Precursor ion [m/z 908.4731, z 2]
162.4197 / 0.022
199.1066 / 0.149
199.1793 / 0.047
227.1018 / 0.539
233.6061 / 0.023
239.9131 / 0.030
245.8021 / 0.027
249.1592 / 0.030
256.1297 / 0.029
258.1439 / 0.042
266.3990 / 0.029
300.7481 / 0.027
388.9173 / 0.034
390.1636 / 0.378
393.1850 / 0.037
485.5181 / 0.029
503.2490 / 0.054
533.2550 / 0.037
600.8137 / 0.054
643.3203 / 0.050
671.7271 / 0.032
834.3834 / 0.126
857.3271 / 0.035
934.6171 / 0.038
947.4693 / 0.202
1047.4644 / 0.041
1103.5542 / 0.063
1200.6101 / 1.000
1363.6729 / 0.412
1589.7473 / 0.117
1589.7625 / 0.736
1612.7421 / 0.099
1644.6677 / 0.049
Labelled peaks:
mz,ion
533.26,y(4)+
834.38,y(7)+
947.47,y(8)+
1103.55,y(10)+
1200.61,y(11)+
600.81,y(11)++
1363.67,y(12)+
1589.76,y(14)+
258.14,y(2)-H2O+
199.18,a(2)+
199.11,PE-CO internal
227.10,PE internal
390.16,PEY internal
503.25,LPEY internal
Interpretation: LLPEYPGVLSDVQEEK (high)
Theoretical neutral mass: 1814.9302 Da; Cleavages seen: 7 of 15; Protein's organism: Homo sapiens; Observed mass: 1814.932 Da; Order taken from the database: P3-E4, G7-V8, S10-V12, Q13-K16

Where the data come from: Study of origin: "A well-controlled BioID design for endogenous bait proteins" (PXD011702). The sample analysed here came from Homo sapiens. HCT116 cells, doxorubicin 1 µM and biotin 50 µM for 24 h, RIPA lysis, streptavidin bead enrichment of biotinylated proteins, on-bead trypsin digestion, label-free LC-MS/MS on Q Exactive (HCD). The sample: strain: HCT116; material: cells; treatment: doxorubicin and biotin; dose: doxorubicin 1 µM; biotin 50 µM; time: 24 h; medium: McCoy's 5A with dialyzed FBS; extract: streptavidin enrichment of biotinylated proteins. Proteins were cut into peptides with trypsin. Instrument of acquisition: Q Exactive. The peak lists were processed by MaxQuant, which moves fragments of known charge to their 1+ m/z.